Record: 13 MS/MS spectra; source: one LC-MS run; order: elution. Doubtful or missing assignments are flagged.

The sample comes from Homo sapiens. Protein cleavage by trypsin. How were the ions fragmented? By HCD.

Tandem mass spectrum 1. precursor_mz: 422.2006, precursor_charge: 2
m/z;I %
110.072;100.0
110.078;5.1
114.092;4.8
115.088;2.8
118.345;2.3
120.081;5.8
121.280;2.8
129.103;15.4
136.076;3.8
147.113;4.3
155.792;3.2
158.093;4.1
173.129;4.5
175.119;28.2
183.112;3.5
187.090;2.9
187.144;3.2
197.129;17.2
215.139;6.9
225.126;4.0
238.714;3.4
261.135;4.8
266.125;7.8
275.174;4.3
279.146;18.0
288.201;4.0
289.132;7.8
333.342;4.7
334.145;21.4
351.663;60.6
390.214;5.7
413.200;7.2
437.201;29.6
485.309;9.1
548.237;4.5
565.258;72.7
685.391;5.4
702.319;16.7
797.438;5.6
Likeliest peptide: (+42.01)-VHQMMR (prob. 0.95)
Observed mass: 842.387 Da
Residues the ladder does not order: none
Identified fragments:
  110.072 imm(H)
  114.092 a_1
  158.093 y_1-NH3
  175.119 y_1
  261.135 b_2-H2O
  266.125 HQ internal
  279.146 b_2
  289.132 y_2-NH3
  351.663 y_5^2
  413.200 p-H2O^2
  437.201 y_3
  548.237 y_4-NH3
  565.258 y_4
  702.319 y_5

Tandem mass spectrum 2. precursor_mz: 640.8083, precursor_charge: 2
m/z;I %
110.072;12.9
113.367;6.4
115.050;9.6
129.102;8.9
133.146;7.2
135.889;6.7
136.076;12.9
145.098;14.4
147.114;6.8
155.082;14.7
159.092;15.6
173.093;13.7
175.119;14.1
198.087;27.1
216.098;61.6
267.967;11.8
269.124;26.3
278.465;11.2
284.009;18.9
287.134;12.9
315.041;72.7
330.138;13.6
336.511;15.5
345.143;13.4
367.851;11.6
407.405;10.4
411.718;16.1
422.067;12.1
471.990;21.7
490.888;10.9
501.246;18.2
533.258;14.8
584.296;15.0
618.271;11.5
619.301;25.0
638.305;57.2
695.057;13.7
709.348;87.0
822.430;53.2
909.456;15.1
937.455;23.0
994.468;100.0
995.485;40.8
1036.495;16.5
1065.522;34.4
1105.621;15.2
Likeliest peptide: (+43.01)-ATAGDIAHYYR (prob. 0.90)
Observed mass: 1279.602 Da
Residues the ladder does not order: none
Identified fragments:
  110.072 imm(H)
  115.050 b_1
  136.076 imm(Y)
  145.098 TA-CO internal
  155.082 TA-H2O internal
  173.093 TA internal
  175.119 y_1
  198.087 b_2-H2O
  216.098 b_2
  269.124 b_3-H2O
  287.134 b_3
  345.143 TAGD internal
  411.718 y_6^2
  501.246 y_3
  533.258 y_9^2
  638.305 y_4
  709.348 y_5
  822.430 y_6
  937.455 y_7
  994.468 y_8
  1065.522 y_9

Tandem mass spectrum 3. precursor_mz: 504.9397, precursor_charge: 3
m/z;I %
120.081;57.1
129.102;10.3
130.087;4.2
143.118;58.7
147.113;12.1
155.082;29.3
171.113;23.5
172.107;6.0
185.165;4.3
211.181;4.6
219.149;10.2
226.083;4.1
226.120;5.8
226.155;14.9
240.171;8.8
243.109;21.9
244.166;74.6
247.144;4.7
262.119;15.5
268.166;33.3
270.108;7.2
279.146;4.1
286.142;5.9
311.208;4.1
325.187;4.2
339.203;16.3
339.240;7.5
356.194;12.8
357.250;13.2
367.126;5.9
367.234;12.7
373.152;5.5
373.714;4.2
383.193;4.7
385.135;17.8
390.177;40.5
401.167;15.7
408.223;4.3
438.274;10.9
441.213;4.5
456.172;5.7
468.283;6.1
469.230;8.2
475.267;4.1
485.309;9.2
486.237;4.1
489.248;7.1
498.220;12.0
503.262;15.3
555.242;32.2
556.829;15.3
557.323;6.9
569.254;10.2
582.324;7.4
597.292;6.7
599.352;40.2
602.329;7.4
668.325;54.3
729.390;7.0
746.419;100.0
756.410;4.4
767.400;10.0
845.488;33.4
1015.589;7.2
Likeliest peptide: AVDDPGLVFNQLPK (prob. 0.99)
Observed mass: 1511.797 Da
Residues the ladder does not order: A1-V2
Identified fragments:
  120.081 imm(F)
  129.102 y_1-H2O
  130.087 y_1-NH3
  143.118 a_2
  147.113 y_1
  155.082 PG internal
  171.113 b_2
  219.149 VF-CO internal
  226.155 y_2-H2O
  243.109 NQ internal
  244.166 y_2
  247.144 VF internal
  262.119 FN internal
  268.166 PGL internal
  270.108 DPG internal
  286.142 b_3
  339.203 QLP internal
  339.240 y_3-H2O
  356.194 NQL internal
  357.250 y_3
  367.234 PGLV internal
  373.714 y_6^2
  383.193 DPGL internal
  385.135 DDPG internal
  390.177 FNQ internal
  401.167 b_4
  468.283 y_4-NH3
  485.309 y_4
  489.248 VFNQ internal
  498.220 b_5
  503.262 FNQL internal
  555.242 b_6
  556.829 y_10^2
  582.324 y_5-NH3
  599.352 y_5
  668.325 b_7
  729.390 y_6-NH3
  746.419 y_6
  767.400 b_8
  845.488 y_7
  1015.589 y_9

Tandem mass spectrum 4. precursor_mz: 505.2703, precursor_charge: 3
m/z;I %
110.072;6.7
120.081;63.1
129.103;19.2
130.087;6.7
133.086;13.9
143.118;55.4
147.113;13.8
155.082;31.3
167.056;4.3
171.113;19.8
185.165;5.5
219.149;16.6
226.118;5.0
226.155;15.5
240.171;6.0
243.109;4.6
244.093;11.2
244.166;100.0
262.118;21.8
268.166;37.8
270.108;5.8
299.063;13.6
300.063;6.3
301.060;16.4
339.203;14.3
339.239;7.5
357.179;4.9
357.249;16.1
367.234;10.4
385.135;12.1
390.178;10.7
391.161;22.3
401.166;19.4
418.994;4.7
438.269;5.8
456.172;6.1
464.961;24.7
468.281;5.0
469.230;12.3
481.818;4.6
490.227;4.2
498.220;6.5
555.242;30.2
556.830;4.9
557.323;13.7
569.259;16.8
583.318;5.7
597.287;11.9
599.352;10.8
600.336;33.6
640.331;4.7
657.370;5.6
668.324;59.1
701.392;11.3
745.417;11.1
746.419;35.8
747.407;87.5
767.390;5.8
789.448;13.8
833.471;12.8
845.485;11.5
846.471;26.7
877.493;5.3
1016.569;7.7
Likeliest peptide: AVDDPGLVFN(+0.98)QLPK (prob. 0.55) or AVDDPGLVFNQ(+0.98)LPK (prob. 0.45)
Observed mass: 1512.789 Da
Identified fragments, taking the likeliest candidate:
  120.081 imm(F)
  129.103 y_1-H2O
  130.087 y_1-NH3
  143.118 a_2
  147.113 y_1
  155.082 PG internal
  171.113 b_2
  226.155 y_2-H2O
  244.093 N(+0.98)Q internal
  244.166 y_2
  268.166 PGL internal
  270.108 DPG internal
  339.203 QLP internal
  339.239 y_3-H2O
  357.179 N(+0.98)QL internal
  357.249 y_3
  367.234 PGLV internal
  385.135 DDPG internal
  391.161 FN(+0.98)Q internal
  401.166 b_4
  468.281 y_4-NH3
  490.227 VFN(+0.98)Q internal
  498.220 b_5
  555.242 b_6
  557.323 y_10^2
  583.318 y_5-NH3
  600.336 y_5
  640.331 a_7
  668.324 b_7
  747.407 y_6
  767.390 b_8
  846.471 y_7
  1016.569 y_9

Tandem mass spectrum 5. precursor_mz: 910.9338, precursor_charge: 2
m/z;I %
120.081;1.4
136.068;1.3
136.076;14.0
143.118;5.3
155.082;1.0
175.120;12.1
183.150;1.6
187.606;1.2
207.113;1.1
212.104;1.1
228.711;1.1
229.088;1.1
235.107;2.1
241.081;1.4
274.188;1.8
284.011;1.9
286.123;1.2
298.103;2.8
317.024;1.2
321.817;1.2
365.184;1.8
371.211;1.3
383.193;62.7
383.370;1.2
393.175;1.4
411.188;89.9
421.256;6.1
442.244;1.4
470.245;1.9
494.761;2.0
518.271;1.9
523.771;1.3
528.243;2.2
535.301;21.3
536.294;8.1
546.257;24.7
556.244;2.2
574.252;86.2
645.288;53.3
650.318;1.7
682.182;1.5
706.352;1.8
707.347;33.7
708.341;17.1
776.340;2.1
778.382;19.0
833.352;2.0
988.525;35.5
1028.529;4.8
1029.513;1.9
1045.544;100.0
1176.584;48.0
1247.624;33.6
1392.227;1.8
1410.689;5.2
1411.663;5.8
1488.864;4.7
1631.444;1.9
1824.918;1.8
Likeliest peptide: (-17.03)-QEGLYAMGPLAGDNFVR (prob. 0.99)
Observed mass: 1819.853 Da
Residues the ladder does not order: Q1-E2, P9-L10, G12-D13
Identified fragments:
  120.081 imm(F)
  136.076 imm(Y)
  155.082 GP internal
  175.120 y_1
  207.113 YA-CO internal
  235.107 YA internal
  241.081 b_2
  274.188 y_2
  286.123 MGP internal
  298.103 b_3
  383.193 a_4
  393.175 b_4-H2O
  411.188 b_4
  421.256 y_3
  494.761 y_9^2
  518.271 y_4-NH3
  535.301 y_4
  546.257 a_5
  556.244 b_5-H2O
  574.252 b_5
  645.288 b_6
  707.347 y_6
  778.382 y_7
  833.352 b_8
  988.525 y_9
  1045.544 y_10
  1176.584 y_11
  1247.624 y_12
  1410.689 y_13

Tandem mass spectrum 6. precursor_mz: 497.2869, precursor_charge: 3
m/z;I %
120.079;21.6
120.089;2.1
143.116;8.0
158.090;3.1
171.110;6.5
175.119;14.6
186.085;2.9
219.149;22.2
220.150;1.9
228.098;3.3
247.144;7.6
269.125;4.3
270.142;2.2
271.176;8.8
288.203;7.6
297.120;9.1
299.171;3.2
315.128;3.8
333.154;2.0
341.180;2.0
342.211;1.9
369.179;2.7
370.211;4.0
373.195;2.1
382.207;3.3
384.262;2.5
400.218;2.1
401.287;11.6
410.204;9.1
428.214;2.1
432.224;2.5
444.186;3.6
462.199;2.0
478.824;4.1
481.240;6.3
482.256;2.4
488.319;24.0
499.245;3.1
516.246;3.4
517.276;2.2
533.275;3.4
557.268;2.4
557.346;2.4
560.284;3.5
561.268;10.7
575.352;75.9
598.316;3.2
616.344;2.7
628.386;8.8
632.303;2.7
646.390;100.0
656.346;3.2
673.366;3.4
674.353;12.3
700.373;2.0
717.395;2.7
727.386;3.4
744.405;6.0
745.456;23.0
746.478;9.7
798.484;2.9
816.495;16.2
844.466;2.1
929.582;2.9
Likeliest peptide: FVQGGALAVASSLLR with an M+1 precursor (prob. 0.80) or FVQ(+0.98)GGALAVASSLLR (prob. 0.10)
Observed mass: 1488.839 Da (M+1 peak)
Identified fragments, taking the likeliest candidate:
  120.079 imm(F)
  158.090 y_1-NH3
  175.119 y_1
  219.149 a_2
  247.144 b_2
  271.176 y_2-NH3
  288.203 y_2
  299.171 GGAL internal
  384.262 y_3-NH3
  401.287 y_3
  432.224 b_4
  488.319 y_4
  557.346 y_5-H2O
  560.284 b_6
  575.352 y_5
  646.390 y_6
  656.346 b_7-NH3
  673.366 b_7
  744.405 b_8
  745.456 y_7
  798.484 y_8-H2O
  816.495 y_8
  929.582 y_9

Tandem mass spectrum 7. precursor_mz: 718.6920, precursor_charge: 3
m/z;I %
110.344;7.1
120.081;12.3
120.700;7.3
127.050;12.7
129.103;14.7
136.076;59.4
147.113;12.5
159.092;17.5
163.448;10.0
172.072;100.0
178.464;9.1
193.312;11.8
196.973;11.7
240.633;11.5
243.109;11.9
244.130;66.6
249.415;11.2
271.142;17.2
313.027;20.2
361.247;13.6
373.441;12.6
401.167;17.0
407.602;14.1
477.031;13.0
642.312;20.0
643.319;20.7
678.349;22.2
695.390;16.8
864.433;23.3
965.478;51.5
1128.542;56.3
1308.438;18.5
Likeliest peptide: GNVPSSELQIYTWMDATLK with an M+1 precursor (prob. 0.90)
Observed mass: 2153.054 Da (M+1 peak)
Residues the ladder does not order: G1-N2, P4-I10, M14-A16, T17-L18
Identified fragments:
  129.103 y_1-H2O
  136.076 imm(Y)
  147.113 y_1
  159.092 imm(W)
  172.072 b_2
  271.142 b_3
  361.247 y_3
  401.167 PSSE internal
  642.312 PSSELQ internal
  643.319 PSSELQ internal M+1
  678.349 y_6
  864.433 y_7
  965.478 y_8
  1128.542 y_9

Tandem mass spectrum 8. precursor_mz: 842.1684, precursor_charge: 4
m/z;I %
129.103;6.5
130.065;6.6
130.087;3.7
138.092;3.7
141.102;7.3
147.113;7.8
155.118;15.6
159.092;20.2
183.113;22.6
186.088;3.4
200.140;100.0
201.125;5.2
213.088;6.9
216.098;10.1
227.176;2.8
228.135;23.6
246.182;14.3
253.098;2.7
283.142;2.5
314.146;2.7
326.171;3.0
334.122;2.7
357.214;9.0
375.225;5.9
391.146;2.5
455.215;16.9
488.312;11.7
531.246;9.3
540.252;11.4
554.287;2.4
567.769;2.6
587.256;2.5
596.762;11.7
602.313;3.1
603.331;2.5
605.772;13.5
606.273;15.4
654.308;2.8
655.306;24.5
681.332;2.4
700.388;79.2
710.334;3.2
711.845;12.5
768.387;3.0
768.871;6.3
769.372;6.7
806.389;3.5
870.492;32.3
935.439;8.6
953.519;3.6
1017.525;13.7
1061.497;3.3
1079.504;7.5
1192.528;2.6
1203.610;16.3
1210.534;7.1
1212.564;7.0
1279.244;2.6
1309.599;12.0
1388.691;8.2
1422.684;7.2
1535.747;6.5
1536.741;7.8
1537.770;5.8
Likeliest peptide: NLPGGAWHSIEGSMVILSQGQWM(+15.99)GLPDLEVK (prob. 0.90)
Observed mass: 3364.644 Da
Residues the ladder does not order: N1-L2, P3-V15, I16-Q19, G20-Q21, G24-L25
Identified fragments:
  129.103 y_1-H2O
  130.087 y_1-NH3
  147.113 y_1
  159.092 imm(W)
  183.113 SI-H2O internal
  186.088 QG internal
  200.140 a_2
  201.125 SI internal
  213.088 PD internal
  216.098 SQ internal
  227.176 IL internal
  228.135 b_2
  246.182 y_2
  283.142 PGGA internal
  314.146 QGQ internal
  326.171 LPD internal
  334.122 WM(+15.99) internal
  357.214 y_3-H2O
  375.225 y_3
  391.146 WM(+15.99)G internal
  455.215 PDLE internal
  488.312 y_4
  554.287 PDLEV internal
  602.313 y_10^2
  603.331 y_5
  700.388 y_6
  710.334 b_14-H2O^2
  768.871 b_15^2
  769.372 b_15^2 M+1
  870.492 y_8
  1017.525 y_9
  1203.610 y_10
  1388.691 y_12
  1536.741 b_15

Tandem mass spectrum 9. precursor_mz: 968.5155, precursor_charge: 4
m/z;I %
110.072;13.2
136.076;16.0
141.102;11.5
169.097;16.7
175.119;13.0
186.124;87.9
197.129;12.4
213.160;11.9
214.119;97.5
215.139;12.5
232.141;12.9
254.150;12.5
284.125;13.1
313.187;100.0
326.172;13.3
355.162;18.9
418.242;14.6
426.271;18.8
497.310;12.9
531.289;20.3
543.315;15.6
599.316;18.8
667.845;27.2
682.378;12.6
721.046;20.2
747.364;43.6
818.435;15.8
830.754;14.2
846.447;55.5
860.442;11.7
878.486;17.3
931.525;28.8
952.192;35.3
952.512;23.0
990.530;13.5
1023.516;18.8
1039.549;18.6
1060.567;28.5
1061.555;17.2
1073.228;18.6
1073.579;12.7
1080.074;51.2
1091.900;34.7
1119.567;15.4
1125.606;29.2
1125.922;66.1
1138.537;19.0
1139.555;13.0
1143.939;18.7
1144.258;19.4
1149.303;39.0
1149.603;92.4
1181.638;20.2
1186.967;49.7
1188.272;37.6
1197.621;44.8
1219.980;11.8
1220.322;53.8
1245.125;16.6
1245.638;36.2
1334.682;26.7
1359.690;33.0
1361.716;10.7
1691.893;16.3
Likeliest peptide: NVVLATGTFDSPARLGIPGEALPFIHHELSALEAATR (prob. 0.90)
Observed mass: 3870.033 Da
Residues the ladder does not order: N1-V2, G7-I17, P18-L22, P23-I25, S30-E33, A34-T36
Identified fragments:
  110.072 imm(H)
  141.102 PA-CO internal
  169.097 PA internal
  175.119 y_1
  186.124 a_2
  213.160 VL internal
  214.119 b_2
  284.125 PGE internal
  313.187 b_3
  355.162 PGEA internal
  418.242 y_4
  426.271 b_4
  497.310 b_5
  599.316 y_11^2
  667.845 y_12^2
  818.435 y_8
  846.447 y_15^2
  931.525 y_9
  1060.567 y_10
  1080.074 y_20^2
  1091.900 y_31^3
  1186.967 y_34^3
  1197.621 y_11
  1219.980 y_35^3
  1334.682 y_12
  1691.893 y_15

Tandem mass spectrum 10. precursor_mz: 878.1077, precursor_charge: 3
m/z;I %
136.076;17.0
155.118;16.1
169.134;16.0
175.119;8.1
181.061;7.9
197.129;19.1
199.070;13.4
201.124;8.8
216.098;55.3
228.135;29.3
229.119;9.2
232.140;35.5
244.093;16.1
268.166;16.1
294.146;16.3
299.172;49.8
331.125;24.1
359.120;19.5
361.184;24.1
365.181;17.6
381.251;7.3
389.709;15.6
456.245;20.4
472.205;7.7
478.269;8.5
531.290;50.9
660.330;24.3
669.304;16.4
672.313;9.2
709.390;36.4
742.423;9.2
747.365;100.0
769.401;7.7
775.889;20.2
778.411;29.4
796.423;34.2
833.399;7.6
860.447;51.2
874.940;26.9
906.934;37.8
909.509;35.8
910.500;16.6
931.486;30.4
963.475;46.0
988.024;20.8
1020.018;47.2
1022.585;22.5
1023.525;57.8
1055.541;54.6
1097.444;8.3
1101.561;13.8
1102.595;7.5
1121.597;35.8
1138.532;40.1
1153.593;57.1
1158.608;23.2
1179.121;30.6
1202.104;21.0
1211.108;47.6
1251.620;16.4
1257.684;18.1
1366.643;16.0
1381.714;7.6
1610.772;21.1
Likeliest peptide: (+42.01)-LTEAPGVSILDQDLDYLSEGLEGR (prob. 0.99)
Observed mass: 2631.301 Da
Residues the ladder does not order: L1-I9, L10-Q12, G20-L21
Identified fragments:
  136.076 imm(Y)
  175.119 y_1
  232.140 y_2
  359.120 DQD internal
  361.184 y_3
  365.181 y_7-H2O^2
  472.205 LDQD internal
  531.290 y_5
  660.330 y_6
  747.365 y_7
  860.447 y_8
  910.500 b_9
  1023.525 y_9
  1138.532 y_10
  1251.620 y_11
  1366.643 y_12

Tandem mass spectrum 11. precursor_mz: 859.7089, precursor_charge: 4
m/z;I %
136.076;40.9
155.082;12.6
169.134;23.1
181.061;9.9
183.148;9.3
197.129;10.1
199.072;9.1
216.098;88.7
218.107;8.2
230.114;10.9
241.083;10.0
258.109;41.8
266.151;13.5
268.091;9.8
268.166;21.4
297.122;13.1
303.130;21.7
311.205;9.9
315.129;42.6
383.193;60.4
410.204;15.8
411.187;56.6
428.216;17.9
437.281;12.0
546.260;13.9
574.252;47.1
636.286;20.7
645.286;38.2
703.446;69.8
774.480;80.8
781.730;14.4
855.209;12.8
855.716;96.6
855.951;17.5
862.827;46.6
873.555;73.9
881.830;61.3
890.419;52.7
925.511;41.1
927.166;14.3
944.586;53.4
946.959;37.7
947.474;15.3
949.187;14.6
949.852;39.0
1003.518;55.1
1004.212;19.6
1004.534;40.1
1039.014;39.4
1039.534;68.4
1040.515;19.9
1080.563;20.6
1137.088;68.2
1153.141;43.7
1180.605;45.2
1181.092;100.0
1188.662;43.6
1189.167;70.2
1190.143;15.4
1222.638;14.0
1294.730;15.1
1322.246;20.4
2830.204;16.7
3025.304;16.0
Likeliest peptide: QEGLYAMGPLAGDNFVRFVQGGALAVASSLLRK (prob. 0.90)
Observed mass: 3434.806 Da
Residues the ladder does not order: Q1-E2, P9-L10, G12-L24, S28-K33
Identified fragments:
  136.076 imm(Y)
  155.082 GP internal
  230.114 a_2
  241.083 b_2-NH3
  258.109 b_2
  268.166 GPL internal
  297.122 b_3-H2O
  315.129 b_3
  410.204 b_4-H2O
  411.187 b_4-NH3
  428.216 b_4
  437.281 y_8^2
  574.252 b_5-NH3
  645.286 b_6-NH3
  703.446 y_6
  774.480 y_7
  855.209 p-H2O^4
  862.827 y_25^3
  873.555 y_8
  881.830 y_26^3
  925.511 y_27^3
  944.586 y_9
  949.187 y_28^3
  1153.141 y_22^2
  1181.092 b_23-H2O^2
  1188.662 y_23^2
  1189.167 y_23^2 M+1
  1322.246 y_26^2

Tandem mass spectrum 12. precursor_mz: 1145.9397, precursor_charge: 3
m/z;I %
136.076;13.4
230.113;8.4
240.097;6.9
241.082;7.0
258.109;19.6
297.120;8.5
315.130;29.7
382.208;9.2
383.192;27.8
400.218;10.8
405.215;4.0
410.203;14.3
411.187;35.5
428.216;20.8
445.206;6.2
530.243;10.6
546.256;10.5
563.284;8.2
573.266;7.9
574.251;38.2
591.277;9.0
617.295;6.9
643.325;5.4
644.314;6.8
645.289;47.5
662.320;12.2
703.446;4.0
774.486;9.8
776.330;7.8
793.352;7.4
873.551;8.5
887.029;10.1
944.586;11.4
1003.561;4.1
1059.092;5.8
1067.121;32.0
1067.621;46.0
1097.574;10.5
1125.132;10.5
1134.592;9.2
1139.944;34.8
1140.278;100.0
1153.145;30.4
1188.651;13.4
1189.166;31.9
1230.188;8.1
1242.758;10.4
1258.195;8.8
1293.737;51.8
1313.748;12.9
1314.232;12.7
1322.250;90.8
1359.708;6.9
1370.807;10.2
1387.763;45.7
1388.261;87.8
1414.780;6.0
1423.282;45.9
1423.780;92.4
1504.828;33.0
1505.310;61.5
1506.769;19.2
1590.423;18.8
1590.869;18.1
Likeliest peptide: QEGLYAMGPLAGDNFVRFVQGGALAVASSLLRK (prob. 0.90)
Observed mass: 3434.797 Da
Residues the ladder does not order: Q1-E2, P9-L10, G12-D13, N14-V16, R17-V19, G21-L24, S28-K33
Identified fragments:
  136.076 imm(Y)
  230.113 a_2
  240.097 b_2-H2O
  241.082 b_2-NH3
  258.109 b_2
  297.120 b_3-H2O
  315.130 b_3
  400.218 a_4
  405.215 GLYA internal
  410.203 b_4-H2O
  411.187 b_4-NH3
  428.216 b_4
  563.284 a_5
  573.266 b_5-H2O
  574.251 b_5-NH3
  591.277 b_5
  644.314 b_6-H2O
  645.289 b_6-NH3
  662.320 b_6
  703.446 y_6
  774.486 y_7
  776.330 b_7-NH3
  793.352 b_7
  873.551 y_8
  887.029 y_17^2
  944.586 y_9
  1067.121 y_20^2
  1067.621 y_20^2 M+1
  1139.944 p-H2O^3
  1140.278 p-NH3^3
  1153.145 y_22^2
  1188.651 y_23^2
  1242.758 y_13
  1293.737 y_25^2
  1313.748 y_26-NH3^2
  1322.250 y_26^2
  1370.807 y_14
  1387.763 y_27^2
  1388.261 y_27^2 M+1
  1414.780 y_28-NH3^2
  1423.282 y_28^2
  1423.780 y_28^2 M+1
  1504.828 y_29^2

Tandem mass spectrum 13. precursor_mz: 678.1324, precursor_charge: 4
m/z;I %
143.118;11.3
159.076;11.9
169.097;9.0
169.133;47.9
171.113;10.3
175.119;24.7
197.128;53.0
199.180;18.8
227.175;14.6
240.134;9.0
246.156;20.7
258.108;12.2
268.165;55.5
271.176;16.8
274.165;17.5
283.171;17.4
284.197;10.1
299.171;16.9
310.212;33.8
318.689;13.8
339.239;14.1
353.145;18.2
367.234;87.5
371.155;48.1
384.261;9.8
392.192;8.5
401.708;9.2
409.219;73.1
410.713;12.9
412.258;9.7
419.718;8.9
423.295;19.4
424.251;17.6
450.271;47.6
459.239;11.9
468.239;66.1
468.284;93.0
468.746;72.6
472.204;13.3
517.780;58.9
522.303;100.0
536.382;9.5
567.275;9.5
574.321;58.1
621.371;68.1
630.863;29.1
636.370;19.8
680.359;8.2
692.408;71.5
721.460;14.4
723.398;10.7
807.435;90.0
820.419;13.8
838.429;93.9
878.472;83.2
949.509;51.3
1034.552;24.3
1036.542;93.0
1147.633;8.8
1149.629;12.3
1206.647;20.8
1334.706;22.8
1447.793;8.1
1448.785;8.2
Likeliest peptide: (+42.01)-VGAVTPASDPVLIIGAGLSAADAVLYAR (prob. 0.90)
Observed mass: 2708.500 Da
Residues the ladder does not order: V1-I13, G15-A16, G17-S19
Identified fragments:
  171.113 a_2
  175.119 y_1
  246.156 y_2
  258.108 AAD internal
  284.197 IIG internal
  299.171 IGAG internal
  310.212 PVL internal
  371.155 PASD internal
  392.192 y_3-NH3
  409.219 y_3
  423.295 PVLI internal
  522.303 y_4
  536.382 PVLII internal
  567.275 PASDPV internal
  621.371 y_5
  692.408 y_6
  807.435 y_7
  878.472 y_8
  949.509 y_9
  1206.647 y_12
  1334.706 y_14
  1447.793 y_15
  1448.785 y_15 M+1